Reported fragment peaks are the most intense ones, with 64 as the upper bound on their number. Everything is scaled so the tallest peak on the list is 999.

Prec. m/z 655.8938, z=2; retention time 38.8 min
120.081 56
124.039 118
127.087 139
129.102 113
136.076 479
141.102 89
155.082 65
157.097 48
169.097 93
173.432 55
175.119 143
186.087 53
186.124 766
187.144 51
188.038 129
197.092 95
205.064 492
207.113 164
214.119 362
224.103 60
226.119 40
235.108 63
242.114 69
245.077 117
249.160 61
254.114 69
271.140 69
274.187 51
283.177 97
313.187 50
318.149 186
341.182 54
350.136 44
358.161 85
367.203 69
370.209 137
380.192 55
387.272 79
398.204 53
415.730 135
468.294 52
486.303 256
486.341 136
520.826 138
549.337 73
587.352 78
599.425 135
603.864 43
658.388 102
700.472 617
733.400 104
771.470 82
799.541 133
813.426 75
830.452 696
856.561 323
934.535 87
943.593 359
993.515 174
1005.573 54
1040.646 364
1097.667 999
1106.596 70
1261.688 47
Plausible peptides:
  NVGPSGVTIVIVR - 99%
Chemical formula: C58H103N17O17
Monoisotopic mass: 1309.7718 Da
Precursor error: +1.0 ppm
Explained intensity: 53%
Fragment ions:
127.087,internal-GP-CO
129.102,internal-VG-CO
155.082,internal-GP
157.097,internal-VG
175.119,y1
186.124,a2
197.092,b2-NH3
214.119,b2
224.103,internal-GPS-H2O
242.114,internal-GPS
254.114,b3-NH3
271.140,b3
274.187,y2
341.182,internal-VGPS
387.272,y3
486.341,y4
520.826,y10++
549.337,y11++
599.425,y5
700.472,y6
799.541,y7
856.561,y8
943.593,y9
1040.646,y10
1097.667,y11

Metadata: Digested with trypsin. The peptide ions were fragmented by HCD; the mass spectrometer was Orbitrap Fusion.